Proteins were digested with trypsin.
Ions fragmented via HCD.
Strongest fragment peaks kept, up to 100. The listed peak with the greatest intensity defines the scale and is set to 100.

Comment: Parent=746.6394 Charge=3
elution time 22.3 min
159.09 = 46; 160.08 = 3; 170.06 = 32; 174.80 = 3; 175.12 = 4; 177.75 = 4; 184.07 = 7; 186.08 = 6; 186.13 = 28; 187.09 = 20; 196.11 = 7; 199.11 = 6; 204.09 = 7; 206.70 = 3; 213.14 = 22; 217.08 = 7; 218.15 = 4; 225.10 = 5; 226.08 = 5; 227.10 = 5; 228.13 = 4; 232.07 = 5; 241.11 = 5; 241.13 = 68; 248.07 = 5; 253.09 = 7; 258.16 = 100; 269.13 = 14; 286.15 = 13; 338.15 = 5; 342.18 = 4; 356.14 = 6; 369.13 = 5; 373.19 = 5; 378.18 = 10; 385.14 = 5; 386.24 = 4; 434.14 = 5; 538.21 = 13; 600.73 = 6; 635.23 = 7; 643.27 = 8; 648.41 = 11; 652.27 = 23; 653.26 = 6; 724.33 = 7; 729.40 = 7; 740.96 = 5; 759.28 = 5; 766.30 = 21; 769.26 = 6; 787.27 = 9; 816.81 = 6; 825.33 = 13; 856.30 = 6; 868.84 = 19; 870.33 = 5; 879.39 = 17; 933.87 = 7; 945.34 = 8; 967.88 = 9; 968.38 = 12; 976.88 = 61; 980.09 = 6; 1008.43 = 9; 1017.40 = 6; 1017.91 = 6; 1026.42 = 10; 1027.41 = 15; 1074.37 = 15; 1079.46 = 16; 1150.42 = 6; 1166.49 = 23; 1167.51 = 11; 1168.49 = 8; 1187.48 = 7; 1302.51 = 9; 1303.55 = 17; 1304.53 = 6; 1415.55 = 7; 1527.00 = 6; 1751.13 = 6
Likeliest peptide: WVSESC(cam)GEHSAEINNC(cam)C(cam)AK
Confidence: 99%
Error: +1.2 ppm
Matched intensity: 53%
Bonds covered: 14 of 18
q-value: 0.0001
Precursor neutral mass: 2236.896 Da
Stretches of unproven order: C6-E8, A18-K19
Fragment annotation: y2 = 218.15; y3 = 378.18; y4 = 538.21; y6 = 766.30; y7 = 879.39; y8 = 1008.43; y9 = 1079.46; y10 = 1166.49; y11 = 1303.55; y11^2+ = 652.27; y14^2+ = 825.33; y15^2+ = 868.84; y17^2+ = 976.88; y18^2+ = 1026.42; b2 = 286.15; b3 = 373.19; y5-NH3 = 635.23; y11-H2O^2+ = 643.27; y12-NH3 = 1415.55; y14-NH3^2+ = 816.81; y17-H2O^2+ = 967.88; y17-NH3^2+ = 968.38; y18-H2O^2+ = 1017.40; y18-NH3^2+ = 1017.91; a2 = 258.16; prec-NH3^3+ = 740.96; int SE = 217.08; int HS = 225.10; int IN = 228.13; int C(cam)A = 232.07; int INN = 342.18; int ESC(cam)G = 434.14; W immonium = 159.09